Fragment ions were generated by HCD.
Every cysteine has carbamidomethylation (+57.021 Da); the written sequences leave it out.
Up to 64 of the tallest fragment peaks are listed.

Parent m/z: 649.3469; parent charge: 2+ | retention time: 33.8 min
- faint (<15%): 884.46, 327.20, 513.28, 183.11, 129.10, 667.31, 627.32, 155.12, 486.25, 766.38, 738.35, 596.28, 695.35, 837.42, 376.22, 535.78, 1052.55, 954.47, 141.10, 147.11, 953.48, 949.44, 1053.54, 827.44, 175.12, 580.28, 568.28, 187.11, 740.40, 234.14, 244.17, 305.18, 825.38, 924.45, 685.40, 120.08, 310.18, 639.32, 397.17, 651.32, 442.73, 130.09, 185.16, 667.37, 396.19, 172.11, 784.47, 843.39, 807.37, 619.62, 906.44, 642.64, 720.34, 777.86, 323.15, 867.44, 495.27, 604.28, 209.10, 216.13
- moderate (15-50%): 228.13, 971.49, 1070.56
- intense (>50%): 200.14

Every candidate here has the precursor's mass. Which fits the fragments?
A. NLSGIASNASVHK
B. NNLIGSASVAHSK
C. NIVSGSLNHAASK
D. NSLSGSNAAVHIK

It is C, NIVSGSLNHAASK.

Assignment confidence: confident
Peak labels: y(1)-H2O = 129.10, y(1)-NH3 = 130.09, y(1) = 147.11, internal VS = 187.11, a(2) = 200.14, internal HA = 209.10, y(2)-H2O = 216.13, b(2) = 228.13, y(2) = 234.14, y(3) = 305.18, b(3)-NH3 = 310.18, internal NHA = 323.15, b(3) = 327.20, y(4) = 376.22, y(9)^2+ = 442.73, y(10)^2+ = 486.25, y(5)-H2O = 495.27, y(5) = 513.28, y(11)^2+ = 535.78, y(6) = 627.32, y(7) = 740.40, y(8) = 827.44, y(9)-NH3 = 867.44, y(9) = 884.46, y(10)-H2O = 953.48, y(10)-NH3 = 954.47, y(10) = 971.49, y(11)-H2O = 1052.55, y(11)-NH3 = 1053.54, y(11) = 1070.56